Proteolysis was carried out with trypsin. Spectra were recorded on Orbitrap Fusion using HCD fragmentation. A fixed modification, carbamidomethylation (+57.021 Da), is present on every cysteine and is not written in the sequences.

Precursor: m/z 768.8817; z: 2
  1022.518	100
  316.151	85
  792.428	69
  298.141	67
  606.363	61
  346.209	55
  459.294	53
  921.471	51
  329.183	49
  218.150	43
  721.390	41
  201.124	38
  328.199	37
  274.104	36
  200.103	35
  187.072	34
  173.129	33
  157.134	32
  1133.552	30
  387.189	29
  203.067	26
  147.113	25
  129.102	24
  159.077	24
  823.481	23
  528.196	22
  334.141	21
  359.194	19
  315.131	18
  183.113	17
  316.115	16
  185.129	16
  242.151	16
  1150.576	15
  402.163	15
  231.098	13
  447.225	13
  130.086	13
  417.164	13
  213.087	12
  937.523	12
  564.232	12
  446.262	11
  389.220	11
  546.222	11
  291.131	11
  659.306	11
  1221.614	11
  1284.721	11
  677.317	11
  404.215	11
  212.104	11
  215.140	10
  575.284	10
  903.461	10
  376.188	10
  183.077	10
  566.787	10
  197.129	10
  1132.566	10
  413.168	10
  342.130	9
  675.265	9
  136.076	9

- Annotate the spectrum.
  y1 at 147.113 | y2 at 218.150 | y3 at 346.209 | y4 at 459.294 | y5 at 606.363 | y6 at 721.390 | y7 at 792.428 | y8 at 921.471 | y9 at 1022.518 | y10 at 1150.576 | y11 at 1221.614 | b2 at 201.124 | b3 at 316.151 | b4 at 387.189 | y1-18 at 129.102 | y1-17 at 130.086 | y3-18 at 328.199 | y3-17 at 329.183 | y8-18 at 903.461 | y10-18 at 1132.566 | y10-17 at 1133.552 | y10-18^2 at 566.787 | b2-18 at 183.113 | b3-18 at 298.141 | a2 at 173.129 | a4 at 359.194 | DA-28 internal at 159.077 | DA internal at 187.072 | AQ internal at 200.103 | SD internal at 203.067 | TE-18 internal at 213.087 | TE internal at 231.098 | LQ internal at 242.151 | SDA internal at 274.104 | DAQ internal at 315.131 | EAD internal at 316.115 | ADF internal at 334.141 | DFL internal at 376.188 | FLQ internal at 389.220 | SDAQ internal at 402.163 | TEAD internal at 417.164 | ADFL internal at 447.225

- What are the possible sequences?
  LSDAQTEADFLQAK (very strong, 99%)

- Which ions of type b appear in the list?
  b2, b3 and b4.

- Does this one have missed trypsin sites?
  No missed cleavages.